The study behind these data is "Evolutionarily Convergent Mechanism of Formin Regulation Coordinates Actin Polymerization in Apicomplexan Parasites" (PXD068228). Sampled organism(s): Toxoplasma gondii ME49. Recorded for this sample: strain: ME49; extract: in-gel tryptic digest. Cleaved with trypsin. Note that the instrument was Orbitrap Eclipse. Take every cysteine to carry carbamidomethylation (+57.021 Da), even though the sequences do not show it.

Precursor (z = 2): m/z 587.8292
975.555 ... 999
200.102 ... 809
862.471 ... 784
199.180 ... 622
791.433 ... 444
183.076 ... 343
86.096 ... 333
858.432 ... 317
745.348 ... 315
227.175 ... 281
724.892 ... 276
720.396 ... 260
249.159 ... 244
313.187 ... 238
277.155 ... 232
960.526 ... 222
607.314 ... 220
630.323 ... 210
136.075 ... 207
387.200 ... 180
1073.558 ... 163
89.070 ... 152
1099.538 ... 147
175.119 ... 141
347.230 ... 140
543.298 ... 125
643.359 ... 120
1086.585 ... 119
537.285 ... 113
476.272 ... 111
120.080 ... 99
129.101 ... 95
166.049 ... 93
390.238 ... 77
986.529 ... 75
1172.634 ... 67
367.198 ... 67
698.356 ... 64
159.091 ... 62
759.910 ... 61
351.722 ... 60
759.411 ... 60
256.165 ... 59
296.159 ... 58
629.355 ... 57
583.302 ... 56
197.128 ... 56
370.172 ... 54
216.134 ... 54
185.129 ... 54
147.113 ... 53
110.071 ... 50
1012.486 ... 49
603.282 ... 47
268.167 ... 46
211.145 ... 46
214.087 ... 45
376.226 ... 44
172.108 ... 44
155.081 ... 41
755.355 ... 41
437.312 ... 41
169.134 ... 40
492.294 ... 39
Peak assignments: y1 +K (147.11); y3 +SI (347.23); y4 +E (476.27); y5 +M (607.31); y6 +L (720.40); y7 +A (791.43); y8 +A (862.47); y9 +L (975.56); b2 +AQ (200.10); b3 +L (313.19); y1-18 (129.10); y10-17 (1086.59); b2-17 (183.08); b3-17 (296.16); b4-17 (367.20); a2 (172.11); int LA (185.13); int LAA (256.17); imm. L/I (86.10)
Suggested sequence: AQLAALMESIK [99%]
Formula: C51H91N13O16S
Theoretical neutral mass: 1173.6427 Da
Mass error: +0.9 ppm
Share of listed intensity explained: 48%
Protein: U1 snRNP-associated protein Usp106, putative (TGME49_262960, A0A125YN00)
Protein positions: 6-16
Species: Toxoplasma gondii
Neutral mass: 1173.644 Da